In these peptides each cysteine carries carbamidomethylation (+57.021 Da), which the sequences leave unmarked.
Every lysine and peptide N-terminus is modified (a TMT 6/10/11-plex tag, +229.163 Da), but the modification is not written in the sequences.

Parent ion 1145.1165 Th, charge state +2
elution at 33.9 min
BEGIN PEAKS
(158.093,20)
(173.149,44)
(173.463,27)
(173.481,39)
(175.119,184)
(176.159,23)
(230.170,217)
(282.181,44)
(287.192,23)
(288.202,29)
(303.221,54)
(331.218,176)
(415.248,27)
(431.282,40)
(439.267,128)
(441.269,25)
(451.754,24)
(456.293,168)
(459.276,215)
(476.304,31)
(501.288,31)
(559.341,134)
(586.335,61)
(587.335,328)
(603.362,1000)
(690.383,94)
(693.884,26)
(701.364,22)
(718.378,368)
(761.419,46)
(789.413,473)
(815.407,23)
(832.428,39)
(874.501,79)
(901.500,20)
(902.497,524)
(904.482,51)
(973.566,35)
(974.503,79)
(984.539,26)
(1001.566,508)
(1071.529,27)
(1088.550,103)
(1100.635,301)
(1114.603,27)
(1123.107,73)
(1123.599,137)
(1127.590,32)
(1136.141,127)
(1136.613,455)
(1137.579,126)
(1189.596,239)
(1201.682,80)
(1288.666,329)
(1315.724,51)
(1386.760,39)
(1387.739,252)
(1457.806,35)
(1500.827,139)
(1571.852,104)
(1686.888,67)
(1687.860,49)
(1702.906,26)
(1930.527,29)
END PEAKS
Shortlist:
1. TQQMALVVTNAANDFPALR (prob. 0.99)
PTMs: only the fixed ones; Formula: C97[13C]4H166N27[15N]O30S; Theoretical neutral mass: 2288.2150 Da; Error: +1.5 ppm; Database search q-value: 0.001; Residues the ladder does not order: P16-A17
Ion assignments: 158.093 [y1-NH3], 175.119 [y1], 230.170 [cleaved tag], 282.181 [internal PAL], 288.202 [y2], 303.221 [a1], 331.218 [b1], 431.282 [a2], 439.267 [y4-NH3], 441.269 [b2-H2O], 456.293 [y4], 459.276 [b2], 559.341 [a3], 586.335 [y5-NH3], 587.335 [b3], 603.362 [y5], 690.383 [a4], 701.364 [y6-NH3], 718.378 [b4], 761.419 [a5], 789.413 [b5], 815.407 [y7-NH3], 832.428 [y7], 874.501 [a6], 902.497 [b6], 973.566 [a7], 974.503 [y9], 984.539 [b7-NH3], 1001.566 [b7], 1071.529 [y10-NH3], 1088.550 [y10], 1100.635 [b8], 1136.613 [prec-NH3++], 1189.596 [y11], 1201.682 [b9], 1288.666 [y12], 1315.724 [b10], 1386.760 [b11], 1387.739 [y13], 1457.806 [b12], 1500.827 [y14], 1571.852 [b13], 1702.906 [y16]

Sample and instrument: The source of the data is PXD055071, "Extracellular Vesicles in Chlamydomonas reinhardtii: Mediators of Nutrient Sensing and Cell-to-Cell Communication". The sample was prepared from Chlamydomonas reinhardtii. Conditions of this sample: material: extracellular vesicles from culture medium. Enzyme used for proteolysis: trypsin. Run on Orbitrap Fusion, fragmented with HCD.